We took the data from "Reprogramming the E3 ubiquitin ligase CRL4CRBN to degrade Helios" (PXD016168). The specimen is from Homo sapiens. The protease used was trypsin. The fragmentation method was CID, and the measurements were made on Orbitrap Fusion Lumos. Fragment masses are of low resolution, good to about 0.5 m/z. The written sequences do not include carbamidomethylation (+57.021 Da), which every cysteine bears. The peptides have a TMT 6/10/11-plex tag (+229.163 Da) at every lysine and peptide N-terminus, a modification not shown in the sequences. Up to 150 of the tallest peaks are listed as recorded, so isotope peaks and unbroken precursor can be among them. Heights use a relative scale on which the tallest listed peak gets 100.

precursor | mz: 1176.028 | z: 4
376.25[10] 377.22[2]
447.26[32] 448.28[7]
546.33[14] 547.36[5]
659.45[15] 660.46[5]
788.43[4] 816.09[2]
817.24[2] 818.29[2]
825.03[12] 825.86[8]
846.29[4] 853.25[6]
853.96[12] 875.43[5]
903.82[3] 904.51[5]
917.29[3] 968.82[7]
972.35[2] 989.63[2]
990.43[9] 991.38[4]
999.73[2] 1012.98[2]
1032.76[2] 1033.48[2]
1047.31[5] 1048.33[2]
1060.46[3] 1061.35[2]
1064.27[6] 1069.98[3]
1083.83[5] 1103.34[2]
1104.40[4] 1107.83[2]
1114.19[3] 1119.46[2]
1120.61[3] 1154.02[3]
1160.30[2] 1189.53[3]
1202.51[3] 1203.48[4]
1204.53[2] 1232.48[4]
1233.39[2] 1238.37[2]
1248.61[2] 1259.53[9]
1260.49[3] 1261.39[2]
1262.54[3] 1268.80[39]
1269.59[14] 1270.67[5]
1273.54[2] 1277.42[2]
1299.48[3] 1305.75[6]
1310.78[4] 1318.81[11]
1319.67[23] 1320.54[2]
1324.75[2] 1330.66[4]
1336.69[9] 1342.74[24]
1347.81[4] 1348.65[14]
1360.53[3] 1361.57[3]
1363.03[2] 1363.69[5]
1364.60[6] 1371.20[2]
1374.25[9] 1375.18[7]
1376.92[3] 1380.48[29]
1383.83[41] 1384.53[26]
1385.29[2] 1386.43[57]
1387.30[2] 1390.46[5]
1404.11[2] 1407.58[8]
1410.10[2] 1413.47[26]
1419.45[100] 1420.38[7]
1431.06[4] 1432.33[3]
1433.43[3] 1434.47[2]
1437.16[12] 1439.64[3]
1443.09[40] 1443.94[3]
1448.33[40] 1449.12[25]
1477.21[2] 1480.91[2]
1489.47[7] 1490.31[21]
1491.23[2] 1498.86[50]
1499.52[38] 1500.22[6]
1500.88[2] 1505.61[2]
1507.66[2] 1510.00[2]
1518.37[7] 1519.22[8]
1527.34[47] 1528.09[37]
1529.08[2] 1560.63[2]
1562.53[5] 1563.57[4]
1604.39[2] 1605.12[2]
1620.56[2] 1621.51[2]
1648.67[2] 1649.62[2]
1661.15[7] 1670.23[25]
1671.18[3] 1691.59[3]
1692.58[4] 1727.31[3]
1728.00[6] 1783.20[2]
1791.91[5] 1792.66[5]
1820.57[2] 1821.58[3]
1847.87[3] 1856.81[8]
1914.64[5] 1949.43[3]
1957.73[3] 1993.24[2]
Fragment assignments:
376.25 y1 +K
447.26 y2 +A
546.33 y3 +V
659.45 y4 +L
788.43 y5 +E
875.43 y6 +S
990.43 y7 +D
1119.46 y8 +E
1248.61 y9 +E
1363.69 y10 +D
1648.67 y13 +PGM
825.03 y13^2+
1060.46 b7
1189.53 b8 +E
1562.53 b11 +EDE
1691.59 b12 +E
1268.80 b17^2+
1383.83 b19^2+ +TE
1448.33 b20^2+ +E
1498.86 b21^2+ +T
1527.34 b22^2+ +G
1727.31 b26^2+
1259.53 b17-18^2+
377.22 y1 M+1
448.28 y2 M+1
547.36 y3 M+1
660.46 y4 M+1
991.38 y7 M+1
1061.35 b7 M+1
1563.57 b11 M+1
1649.62 y13 M+1
1692.58 b12 M+1
Candidate sequences:
* LWGDDDEEEDEEEEDNKTEETGPGMDEEDSELVAK	very high, 99%
Mods: only the fixed ones
Matched intensity: 31%
Cleavages seen: 19 of 34
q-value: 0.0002
From protein: Midasin (MDN1, Q9NU22)
Protein positions: 4778-4812
Observed mass: 4700.083 Da